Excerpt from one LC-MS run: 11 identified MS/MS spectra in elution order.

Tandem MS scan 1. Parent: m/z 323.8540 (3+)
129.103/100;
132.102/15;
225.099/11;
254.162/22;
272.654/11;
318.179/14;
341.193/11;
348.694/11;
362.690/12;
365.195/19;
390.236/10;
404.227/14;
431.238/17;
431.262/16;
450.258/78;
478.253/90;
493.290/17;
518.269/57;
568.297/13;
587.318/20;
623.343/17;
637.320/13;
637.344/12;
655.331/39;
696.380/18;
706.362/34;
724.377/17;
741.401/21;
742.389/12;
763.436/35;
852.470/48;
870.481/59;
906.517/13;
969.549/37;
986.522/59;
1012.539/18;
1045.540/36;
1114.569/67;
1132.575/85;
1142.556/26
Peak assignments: y4 390.236, b3 +[Gln->pyro-Glu]-QPR 365.195, b4 +K 493.290, b6 +SG 637.344, b7 +S 724.377, b7++ 362.690, b8 +K 852.470, b7-H2O 706.362, a7 696.380, precursor-NH3+++ 318.179, precursor 969.549
Possible sequences:
#1 [Gln->pyro-Glu]-QPRKSGSKV (very likely)
Species: Homo sapiens

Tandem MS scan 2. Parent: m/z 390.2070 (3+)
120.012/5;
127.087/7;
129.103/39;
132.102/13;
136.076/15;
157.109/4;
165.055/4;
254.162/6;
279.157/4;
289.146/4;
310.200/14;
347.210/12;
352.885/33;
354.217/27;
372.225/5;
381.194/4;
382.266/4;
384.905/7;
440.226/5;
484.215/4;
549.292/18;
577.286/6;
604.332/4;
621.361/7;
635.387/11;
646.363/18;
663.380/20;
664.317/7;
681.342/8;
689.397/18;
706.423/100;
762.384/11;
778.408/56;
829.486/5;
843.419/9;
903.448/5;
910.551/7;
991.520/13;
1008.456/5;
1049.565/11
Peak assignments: y1 +L 132.102, b4 440.226, b5 +H 577.286, b5++ 289.146, b6 +S 664.317, a2 127.087, a5 549.292
Possible sequences:
#1 GPREHSKSASL (very likely)
Species: Homo sapiens

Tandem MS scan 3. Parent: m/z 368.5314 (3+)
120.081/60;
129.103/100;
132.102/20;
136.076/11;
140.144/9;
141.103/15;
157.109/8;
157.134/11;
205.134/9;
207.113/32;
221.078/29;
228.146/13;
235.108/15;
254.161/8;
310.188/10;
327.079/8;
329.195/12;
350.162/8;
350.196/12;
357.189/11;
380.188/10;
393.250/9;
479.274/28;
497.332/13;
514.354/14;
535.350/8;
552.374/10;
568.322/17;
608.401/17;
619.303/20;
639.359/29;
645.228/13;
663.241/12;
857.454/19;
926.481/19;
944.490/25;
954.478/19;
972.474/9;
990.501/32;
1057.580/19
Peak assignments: y1 +L 132.102, y5 619.303, b2 +RA 228.146, b3 +E 357.189, b8-H2O 954.478, a3 329.195
Possible sequences:
#1 RAEKDRESL (very likely)
Species: Homo sapiens

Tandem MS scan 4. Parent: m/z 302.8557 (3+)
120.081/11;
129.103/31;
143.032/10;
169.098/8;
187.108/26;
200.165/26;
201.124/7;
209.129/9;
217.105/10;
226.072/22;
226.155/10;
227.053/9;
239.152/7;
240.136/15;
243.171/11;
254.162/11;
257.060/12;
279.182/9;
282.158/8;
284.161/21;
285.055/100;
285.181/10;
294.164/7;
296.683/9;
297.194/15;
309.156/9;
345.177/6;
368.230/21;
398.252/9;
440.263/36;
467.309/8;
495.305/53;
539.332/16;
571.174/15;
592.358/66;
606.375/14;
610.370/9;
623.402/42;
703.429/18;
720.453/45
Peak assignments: y2 +PA 187.108, y3 +P 284.161, y4 +R 440.263, y5 +V 539.332, y6 +A 610.370, b2 +KP 226.155, b3 +A 297.194, b4 +A 368.230, b6 +VR 623.402, b7 +P 720.453, y2-H2O 169.098, b2-NH3 209.129, b3-H2O 279.182, b6-NH3 606.375, b7-NH3 703.429, PAA internal 240.136, AAVR internal 398.252, PAAVR internal 495.305, PAAVRP internal 592.358
Possible sequences:
#1 KPAAVRPPA (near certain)
Species: Homo sapiens

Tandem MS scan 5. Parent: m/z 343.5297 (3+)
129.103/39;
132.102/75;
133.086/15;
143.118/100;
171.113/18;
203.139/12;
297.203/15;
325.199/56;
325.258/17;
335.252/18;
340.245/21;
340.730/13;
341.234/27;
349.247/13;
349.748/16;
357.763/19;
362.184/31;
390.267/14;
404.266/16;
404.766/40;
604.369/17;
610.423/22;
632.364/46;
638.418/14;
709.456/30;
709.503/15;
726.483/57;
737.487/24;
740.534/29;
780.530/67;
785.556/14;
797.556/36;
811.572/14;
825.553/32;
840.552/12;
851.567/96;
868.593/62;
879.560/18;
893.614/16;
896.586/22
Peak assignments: y1 +L 132.102, b3 +RPA 325.199, b6 +LGH 632.364, a3 297.203, a6 604.369
Possible sequences:
#1 RPALGHHQL (very likely)
Species: Homo sapiens

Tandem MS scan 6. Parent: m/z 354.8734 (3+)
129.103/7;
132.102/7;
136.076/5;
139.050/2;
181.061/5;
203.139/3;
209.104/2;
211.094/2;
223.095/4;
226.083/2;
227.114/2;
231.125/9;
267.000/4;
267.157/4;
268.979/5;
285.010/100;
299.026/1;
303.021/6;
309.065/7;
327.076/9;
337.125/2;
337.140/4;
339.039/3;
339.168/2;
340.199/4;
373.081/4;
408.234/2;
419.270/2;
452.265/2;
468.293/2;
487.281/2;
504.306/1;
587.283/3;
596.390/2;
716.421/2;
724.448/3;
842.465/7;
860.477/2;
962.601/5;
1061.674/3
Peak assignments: y1 +L 132.102, y2 +A 203.139, y3 +H 340.199, y4 +K 468.293, y5 +K 596.390, y6 +Q 724.448, y7++ +L 419.270, b2 +[Gln->pyro-Glu]-QN 226.083, b3 +L 339.168, b7 860.477, b7-H2O 842.465
Possible sequences:
#1 [Gln->pyro-Glu]-QNLQKKHAL (very likely)
Species: Homo sapiens

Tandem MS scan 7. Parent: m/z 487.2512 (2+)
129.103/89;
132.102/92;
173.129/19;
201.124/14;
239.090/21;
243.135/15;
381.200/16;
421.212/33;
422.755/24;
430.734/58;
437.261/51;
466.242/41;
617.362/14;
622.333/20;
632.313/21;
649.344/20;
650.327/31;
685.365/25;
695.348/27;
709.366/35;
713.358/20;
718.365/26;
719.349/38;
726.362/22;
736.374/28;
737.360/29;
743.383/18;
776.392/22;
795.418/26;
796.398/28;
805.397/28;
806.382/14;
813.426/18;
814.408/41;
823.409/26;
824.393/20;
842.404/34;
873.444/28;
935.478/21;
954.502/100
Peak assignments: y1 +L 132.102, b7 713.358, b8 +E 842.404, y2-H2O 243.135, b4-NH3 421.212, b7-H2O 695.348, b8-H2O 824.393, a7 685.365, a8 814.408
Possible sequences:
#1 SPRPTSSEL (very likely)
Species: Homo sapiens

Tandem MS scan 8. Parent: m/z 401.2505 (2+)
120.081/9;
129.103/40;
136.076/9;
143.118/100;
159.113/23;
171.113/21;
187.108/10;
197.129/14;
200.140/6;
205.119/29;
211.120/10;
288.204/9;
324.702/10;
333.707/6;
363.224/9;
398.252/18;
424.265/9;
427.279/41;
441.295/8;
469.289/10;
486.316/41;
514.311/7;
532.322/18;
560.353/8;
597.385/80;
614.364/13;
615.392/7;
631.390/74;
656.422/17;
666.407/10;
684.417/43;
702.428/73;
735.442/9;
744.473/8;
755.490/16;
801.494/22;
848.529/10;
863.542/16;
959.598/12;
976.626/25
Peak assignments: y2 +SV 205.119, y5 +RAK 560.353, y6 +A 631.390, y7 +L 744.473, b2 +GL 171.113, b4 +AR 398.252, b5 +A 469.289, b6 +K 597.385, b7 +S 684.417, y2-H2O 187.108, y6-NH3 614.364, b7-H2O 666.407, b7-H2O++ 333.707, a2 143.118, a5 441.295, a7 656.422, precursor 801.494, AK internal 200.140, ARAK internal 427.279
Possible sequences:
#1 GLARAKSV (near certain)

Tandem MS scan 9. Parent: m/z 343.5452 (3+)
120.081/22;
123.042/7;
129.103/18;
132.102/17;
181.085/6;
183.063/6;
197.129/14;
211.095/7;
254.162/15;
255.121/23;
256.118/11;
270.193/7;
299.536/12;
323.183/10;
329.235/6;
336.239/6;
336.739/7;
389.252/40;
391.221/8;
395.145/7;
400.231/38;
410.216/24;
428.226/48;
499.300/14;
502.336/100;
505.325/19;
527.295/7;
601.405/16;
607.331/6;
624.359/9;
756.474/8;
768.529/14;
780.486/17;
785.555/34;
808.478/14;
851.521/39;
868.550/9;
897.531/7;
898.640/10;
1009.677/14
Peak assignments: y1 +L 132.102, y3 +RT 389.252, y4 +L 502.336, y5 +V 601.405, b2 +RP 254.162, b4 +SS 428.226, b5 +V 527.295, b8 +LRT 897.531, b3-H2O 323.183, b4-H2O 410.216, a4 400.231, a5 499.300, LR internal 270.193
Possible sequences:
#1 RPSSVLRTL (near certain)
Species: Homo sapiens

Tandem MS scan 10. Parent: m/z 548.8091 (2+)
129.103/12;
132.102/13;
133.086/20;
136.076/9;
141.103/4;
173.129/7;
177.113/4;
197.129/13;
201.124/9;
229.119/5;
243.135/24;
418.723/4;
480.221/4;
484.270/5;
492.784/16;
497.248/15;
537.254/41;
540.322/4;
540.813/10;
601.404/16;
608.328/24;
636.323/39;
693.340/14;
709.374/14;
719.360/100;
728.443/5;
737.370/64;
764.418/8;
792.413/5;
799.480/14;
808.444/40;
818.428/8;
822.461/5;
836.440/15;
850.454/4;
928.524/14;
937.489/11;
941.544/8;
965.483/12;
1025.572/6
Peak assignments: y1 +L 132.102, y6 728.443, y7 +A 799.480, y8 +E 928.524, y9 +P 1025.572, a2 141.103
Possible sequences:
#1 APEAQQRLAL (very likely)
Species: Homo sapiens

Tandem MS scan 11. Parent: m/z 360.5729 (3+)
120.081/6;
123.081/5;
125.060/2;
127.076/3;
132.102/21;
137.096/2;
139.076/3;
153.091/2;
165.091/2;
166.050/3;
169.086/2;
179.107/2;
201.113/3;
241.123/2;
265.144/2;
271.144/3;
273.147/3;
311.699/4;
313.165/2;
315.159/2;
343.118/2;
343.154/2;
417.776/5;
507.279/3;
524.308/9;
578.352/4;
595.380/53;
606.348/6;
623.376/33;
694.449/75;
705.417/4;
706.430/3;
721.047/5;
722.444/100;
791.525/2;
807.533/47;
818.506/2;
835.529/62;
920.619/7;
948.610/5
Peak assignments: y1 +L 132.102, b4 524.308, b5 +V 623.376, b6 +V 722.444, b7 +L 835.529, b8 +L 948.610, b4-NH3 507.279, b5-NH3 606.348, b6-NH3 705.417, b7-NH3 818.506, a5 595.380, a6 694.449, a7 807.533, a8 920.619
Possible sequences:
#1 RRPNVVLLL (near certain)
Species: Homo sapiens

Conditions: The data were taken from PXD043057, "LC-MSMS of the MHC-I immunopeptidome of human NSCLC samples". The sample analysed here came from Homo sapiens. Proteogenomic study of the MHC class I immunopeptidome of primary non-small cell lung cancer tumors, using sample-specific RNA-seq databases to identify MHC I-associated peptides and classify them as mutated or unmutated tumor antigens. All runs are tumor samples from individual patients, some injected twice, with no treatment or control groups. The sample: material: lung tumor tissue; clinical group: non-small cell lung carcinoma; extract: MHC class I immunoprecipitation (W6/32), eluted peptides. The peptides under study were measured in the absence of a protease digestion step. Measurements were performed with orbitrap as the instrument.